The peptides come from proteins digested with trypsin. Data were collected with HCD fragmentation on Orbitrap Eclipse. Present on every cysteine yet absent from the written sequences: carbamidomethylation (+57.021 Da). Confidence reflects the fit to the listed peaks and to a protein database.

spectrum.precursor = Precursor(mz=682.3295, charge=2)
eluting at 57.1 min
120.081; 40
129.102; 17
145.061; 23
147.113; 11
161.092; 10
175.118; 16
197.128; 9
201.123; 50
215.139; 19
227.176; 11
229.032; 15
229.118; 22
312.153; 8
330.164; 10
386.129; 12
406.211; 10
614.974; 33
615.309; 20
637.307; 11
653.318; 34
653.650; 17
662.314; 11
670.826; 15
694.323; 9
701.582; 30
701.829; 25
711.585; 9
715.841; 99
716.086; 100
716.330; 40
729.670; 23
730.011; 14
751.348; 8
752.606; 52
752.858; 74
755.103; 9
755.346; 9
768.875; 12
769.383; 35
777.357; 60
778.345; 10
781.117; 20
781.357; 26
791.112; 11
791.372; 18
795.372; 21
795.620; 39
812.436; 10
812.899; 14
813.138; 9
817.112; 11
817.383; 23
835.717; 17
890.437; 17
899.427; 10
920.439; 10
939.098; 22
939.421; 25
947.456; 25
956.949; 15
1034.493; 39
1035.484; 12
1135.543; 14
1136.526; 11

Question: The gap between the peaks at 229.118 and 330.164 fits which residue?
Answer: The gap is 101.046, which matches threonine (T), residue mass 101.048.

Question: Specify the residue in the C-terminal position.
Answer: Lysine, K.

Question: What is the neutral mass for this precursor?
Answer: 1362.644 Da, calculated as (m/z − 1.00728) × 2.

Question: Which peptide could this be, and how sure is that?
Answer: DLTSGLGENACVK [almost certain]

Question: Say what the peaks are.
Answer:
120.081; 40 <?>
129.102; 17 <y1-H2O+>
145.061; 23 <?>
147.113; 11 <y1+>
161.092; 10 <?>
175.118; 16 <?>
197.128; 9 <?>
201.123; 50 <a2+>
215.139; 19 <?>
227.176; 11 <?>
229.032; 15 <?>
229.118; 22 <b2+>
312.153; 8 <b3-H2O+>
330.164; 10 <b3+>
386.129; 12 <?>
406.211; 10 <y3+>
614.974; 33 <?>
615.309; 20 <?>
637.307; 11 <?>
653.318; 34 <?>
653.650; 17 <?>
662.314; 11 <?>
670.826; 15 <?>
694.323; 9 <?>
701.582; 30 <?>
701.829; 25 <?>
711.585; 9 <?>
715.841; 99 <?>
716.086; 100 <?>
716.330; 40 <?>
729.670; 23 <?>
730.011; 14 <?>
751.348; 8 <?>
752.606; 52 <?>
752.858; 74 <?>
755.103; 9 <?>
755.346; 9 <b8-H2O+>
768.875; 12 <?>
769.383; 35 <?>
777.357; 60 <y7+>
778.345; 10 <?>
781.117; 20 <?>
781.357; 26 <?>
791.112; 11 <?>
791.372; 18 <?>
795.372; 21 <?>
795.620; 39 <?>
812.436; 10 <?>
812.899; 14 <?>
813.138; 9 <?>
817.112; 11 <?>
817.383; 23 <?>
835.717; 17 <?>
890.437; 17 <y8+>
899.427; 10 <?>
920.439; 10 <?>
939.098; 22 <?>
939.421; 25 <?>
947.456; 25 <y9+>
956.949; 15 <?>
1034.493; 39 <y10+>
1035.484; 12 <?>
1135.543; 14 <y11+>
1136.526; 11 <?>

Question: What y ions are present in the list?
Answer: y1, y3, y7, y8, y9, y10 and y11.

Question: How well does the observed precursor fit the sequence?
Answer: Theory gives m/z 682.3297; the error is then -0.4 ppm.

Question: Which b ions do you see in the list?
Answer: b2 and b3.